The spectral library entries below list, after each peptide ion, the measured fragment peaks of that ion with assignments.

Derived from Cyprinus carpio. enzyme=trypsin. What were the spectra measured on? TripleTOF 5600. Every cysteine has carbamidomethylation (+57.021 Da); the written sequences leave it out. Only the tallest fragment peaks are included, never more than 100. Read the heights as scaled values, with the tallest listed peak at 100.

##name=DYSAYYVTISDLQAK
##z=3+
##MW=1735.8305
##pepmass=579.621
Peak m/z & norm. int. & Ion \\
104.0498 & 9.4 &  \\
120.0827 & 25.4 &  \\
129.1039 & 25.4 & y1-H2O+ \\
136.0754 & 29.6 & Y immonium \\
175.1236 & 12.7 &  \\
201.1254 & 12.5 & y2-NH3+ \\
211.1142 & 9.4 &  \\
218.1526 & 9.4 & y2+ \\
230.1118 & 9.7 &  \\
251.1005 & 61.8 & a2+ \\
279.1019 & 15.6 & b2+ \\
304.1310 & 9.7 &  \\
322.1358 & 28.9 &  \\
329.1906 & 12.1 & y3-NH3+ \\
389.2182 & 12.9 &  \\
417.2469 & 15.8 &  \\
419.1606 & 25.4 & b4-H2O+ \\
437.1736 & 19.5 & b4+ \\
440.1771 & 12.9 &  \\
442.1641 & 12.9 &  \\
444.2100 & 12.5 &  \\
459.3111 & 16.0 &  \\
532.3365 & 15.7 &  \\
537.1942 & 12.5 &  \\
567.3038 & 12.5 &  \\
574.3168 & 16.0 & y5+ \\
575.2932 & 12.9 &  \\
587.3628 & 12.5 &  \\
600.2419 & 9.8 & b5+ \\
638.3609 & 9.7 &  \\
640.3411 & 12.5 &  \\
661.3484 & 100.0 & y6+ \\
667.3297 & 12.5 &  \\
688.3990 & 12.5 &  \\
694.3672 & 12.9 &  \\
761.4092 & 9.7 &  \\
763.2767 & 9.4 &  \\
774.4000 & 11.5 &  \\
774.4461 & 43.4 & y7+ \\
781.9438 & 12.5 &  \\
840.5236 & 12.5 &  \\
850.4312 & 3.3 &  \\
858.4636 & 6.6 & y8-NH3+ \\
875.4827 & 91.0 & y8+ \\
904.4614 & 9.4 &  \\
911.5700 & 9.4 &  \\
956.5555 & 9.4 & y9-H2O+ \\
974.5535 & 15.6 & y9+ \\
1029.5198 & 7.1 &  \\
1044.5476 & 6.3 &  \\
1066.5310 & 9.6 &  \\
1067.4886 & 9.4 &  \\
1079.4812 & 7.0 &  \\
1089.5881 & 6.3 &  \\
1104.5568 & 6.3 &  \\
1137.5858 & 6.8 &  \\
1137.6421 & 3.3 & y10+ \\
1194.5806 & 9.4 &  \\
1199.5811 & 6.3 &  \\
1219.5889 & 6.3 &  \\
1462.7632 & 12.5 &  \\
1477.5723 & 3.1 &  \\
1499.6812 & 3.1 &  \\
1501.7688 & 3.1 &  \\
1550.7126 & 3.1 &  \\
1554.6482 & 3.1 &  \\
1556.2896 & 3.1 &  \\
1577.8063 & 3.1 &  \\
1583.8134 & 3.1 &  \\
1643.8260 & 3.1 &  \\
1706.8018 & 3.1 &  \\
1709.7672 & 3.3 &  \\
Probability: 99%

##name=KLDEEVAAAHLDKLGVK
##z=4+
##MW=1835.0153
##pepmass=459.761
Peak m/z & norm. int. & Ion \\
102.0577 & 11.8 &  \\
110.0702 & 18.9 & H immonium \\
120.0829 & 11.8 &  \\
129.1049 & 26.1 &  \\
130.0825 & 11.8 &  \\
136.0750 & 14.1 &  \\
143.1188 & 9.2 &  \\
147.1133 & 14.1 & y1+ \\
175.1202 & 14.4 &  \\
217.1300 & 9.5 &  \\
235.1150 & 9.5 & b4-NH3++ \\
246.1661 & 9.2 &  \\
280.1469 & 9.5 &  \\
288.2015 & 14.1 &  \\
322.1837 & 9.7 &  \\
351.1755 & 21.6 & int(AAAH) \\
352.1716 & 9.5 &  \\
357.2119 & 16.1 & b3+ \\
393.2324 & 11.8 &  \\
438.2958 & 16.6 &  \\
446.2681 & 11.8 & y8-H2O++ \\
455.2793 & 35.8 & y8++ \\
456.2918 & 11.9 &  \\
457.2562 & 14.1 &  \\
464.2595 & 13.2 &  \\
474.7841 & 11.8 &  \\
486.2563 & 28.5 & b4+ \\
490.2736 & 11.9 &  \\
490.8013 & 26.1 & y9++ \\
573.3370 & 13.8 &  \\
579.2899 & 19.9 &  \\
587.2996 & 16.6 & a5+ \\
597.2857 & 40.4 & b5-H2O+ \\
598.2578 & 11.5 &  \\
611.3724 & 45.4 & y12++ \\
615.2970 & 99.6 & b5+ \\
622.3431 & 9.2 &  \\
659.4006 & 35.8 & y6+ \\
690.4028 & 14.1 &  \\
714.3660 & 30.7 & b6+ \\
715.3890 & 15.3 &  \\
763.4402 & 11.8 &  \\
772.4897 & 38.4 & y7+ \\
785.4033 & 16.6 & b7+ \\
806.4553 & 7.2 &  \\
834.4922 & 7.4 &  \\
856.4735 & 6.9 &  \\
877.5003 & 11.8 &  \\
893.4402 & 4.7 &  \\
905.4766 & 6.9 &  \\
905.5286 & 7.2 &  \\
908.4819 & 9.2 &  \\
909.5604 & 30.6 & y8+ \\
948.5648 & 4.6 &  \\
976.5063 & 7.2 &  \\
976.5693 & 4.6 &  \\
976.6245 & 4.6 &  \\
980.5825 & 6.7 & y9+ \\
1019.4997 & 1.9 &  \\
1051.6313 & 32.7 & y10+ \\
1077.6311 & 4.7 &  \\
1122.6635 & 100.0 & y11+ \\
1134.5742 & 4.6 &  \\
1272.6941 & 2.3 &  \\
1328.6660 & 2.3 &  \\
1375.6937 & 2.3 &  \\
1484.7495 & 2.3 &  \\
1796.7638 & 2.4 &  \\
Probability: 99%

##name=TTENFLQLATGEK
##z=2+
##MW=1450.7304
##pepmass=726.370
Peak m/z & norm. int. & Ion \\
116.0686 & 13.0 &  \\
120.0808 & 19.6 & F immonium \\
129.0999 & 19.6 &  \\
136.0738 & 20.3 &  \\
147.1139 & 20.3 & y1+ \\
157.0963 & 19.6 &  \\
215.1403 & 19.6 &  \\
229.1117 & 19.6 &  \\
235.1056 & 13.0 &  \\
240.0905 & 13.0 &  \\
240.1397 & 19.6 &  \\
244.0923 & 20.3 &  \\
249.1307 & 13.8 &  \\
283.1469 & 26.1 &  \\
303.1793 & 19.6 &  \\
327.0962 & 13.8 &  \\
333.1783 & 59.4 & y3+ \\
341.1534 & 19.6 &  \\
429.1697 & 19.6 & b4-NH3+ \\
434.2183 & 46.4 & y4+ \\
439.1810 & 20.3 &  \\
446.2026 & 19.6 &  \\
505.2722 & 33.3 &  \\
540.2008 & 20.3 &  \\
593.2633 & 19.6 & b5+ \\
598.2653 & 19.6 &  \\
609.2701 & 19.6 &  \\
615.2970 & 19.6 &  \\
618.3452 & 67.4 & y6+ \\
626.3203 & 26.1 &  \\
656.3698 & 26.8 &  \\
670.3365 & 26.1 &  \\
671.3344 & 33.3 &  \\
710.3775 & 19.6 &  \\
717.3723 & 19.6 & prec-H2O++ \\
728.4292 & 19.6 &  \\
746.3986 & 46.4 & y7+ \\
795.3681 & 19.6 &  \\
795.4456 & 19.6 &  \\
803.4112 & 13.4 &  \\
817.3652 & 13.8 & b7-NH3+ \\
859.4953 & 100.0 & y8+ \\
874.4243 & 19.6 &  \\
882.4504 & 32.6 &  \\
887.4804 & 13.8 &  \\
921.4609 & 19.6 &  \\
949.4531 & 13.0 &  \\
965.4731 & 13.0 &  \\
990.0098 & 19.6 &  \\
1006.5422 & 26.8 & y9+ \\
1006.6055 & 13.0 &  \\
1009.0231 & 19.6 &  \\
1057.5311 & 19.6 &  \\
1080.5446 & 13.0 &  \\
1120.5906 & 54.3 & y10+ \\
1120.6700 & 14.2 &  \\
1121.4540 & 13.0 &  \\
1196.5627 & 19.6 &  \\
1208.5847 & 13.0 &  \\
1222.5974 & 13.0 &  \\
1249.6326 & 33.3 & y11+ \\
1249.7112 & 19.6 &  \\
1271.5938 & 13.0 &  \\
1306.6635 & 13.0 &  \\
1317.6835 & 13.0 &  \\
1335.6366 & 13.0 &  \\
1338.6647 & 13.0 &  \\
1350.7050 & 13.0 & y12+ \\
1688.7748 & 13.0 &  \\
1777.8501 & 6.9 &  \\
Probability: 99%

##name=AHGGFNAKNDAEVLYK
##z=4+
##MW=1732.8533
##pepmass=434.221
Peak m/z & norm. int. & Ion \\
110.0716 & 15.6 & H immonium \\
129.1017 & 64.7 & y1-H2O+ \\
130.0838 & 12.7 & y1-NH3+ \\
136.0749 & 20.5 & Y immonium \\
147.1102 & 20.3 & y1+ \\
173.1285 & 15.3 &  \\
175.1158 & 26.3 &  \\
207.1117 & 15.6 &  \\
209.1039 & 47.2 & b2+ \\
235.1124 & 10.8 &  \\
245.1297 & 13.0 &  \\
249.1630 & 22.0 &  \\
301.1202 & 12.7 &  \\
310.1775 & 100.0 & y2+ \\
314.1687 & 13.3 &  \\
323.1499 & 15.8 & b4+ \\
325.1316 & 12.7 &  \\
341.1639 & 13.0 &  \\
359.2404 & 53.6 &  \\
367.1568 & 18.1 &  \\
402.2422 & 36.8 &  \\
423.2600 & 74.8 & y3+ \\
429.2163 & 15.6 &  \\
429.4908 & 12.7 &  \\
468.9300 & 13.0 &  \\
469.2156 & 13.2 &  \\
470.2177 & 15.6 & b5+ \\
471.2219 & 18.1 &  \\
472.3231 & 48.0 &  \\
489.2185 & 15.8 &  \\
498.2231 & 14.1 & b10-NH3++ \\
506.7285 & 58.5 & b10++ \\
522.3273 & 62.8 & y4+ \\
530.3377 & 15.6 &  \\
542.2458 & 15.3 & b11++ \\
549.2300 & 23.3 &  \\
550.2715 & 15.7 &  \\
556.2520 & 12.7 &  \\
584.2574 & 18.1 & b6+ \\
604.3577 & 15.4 &  \\
605.3693 & 13.0 &  \\
633.3588 & 21.2 & y5-H2O+ \\
637.2894 & 12.7 & b7-H2O+ \\
638.2731 & 21.2 & b7-NH3+ \\
642.3026 & 12.7 &  \\
651.3696 & 42.1 & y5+ \\
655.2943 & 55.5 & b7+ \\
672.3126 & 34.6 &  \\
673.3256 & 4.9 &  \\
680.2415 & 10.6 &  \\
690.3115 & 12.7 &  \\
695.2793 & 31.1 &  \\
696.2797 & 82.8 &  \\
702.3387 & 15.3 &  \\
720.3771 & 10.2 &  \\
747.3346 & 10.2 &  \\
769.4019 & 7.8 &  \\
783.3966 & 7.7 & b8+ \\
804.3583 & 37.1 &  \\
827.3069 & 10.2 &  \\
828.3130 & 36.0 &  \\
840.3288 & 7.6 &  \\
842.4193 & 7.6 &  \\
875.3961 & 15.6 &  \\
880.3989 & 7.6 & b9-NH3+ \\
898.4328 & 5.2 &  \\
925.4376 & 5.1 &  \\
938.4951 & 7.7 &  \\
953.4012 & 5.1 &  \\
986.4077 & 5.1 &  \\
995.3951 & 5.1 &  \\
1004.4648 & 5.1 &  \\
1005.4667 & 7.6 &  \\
1012.4291 & 7.6 &  \\
1083.5043 & 5.1 & b11+ \\
1123.4587 & 5.1 &  \\
1143.5355 & 5.1 &  \\
1157.6310 & 15.6 &  \\
1195.5029 & 5.1 & b12-NH3+ \\
1212.5376 & 5.1 & b12+ \\
1307.4202 & 2.5 &  \\
1507.8992 & 2.7 &  \\
Probability: 99%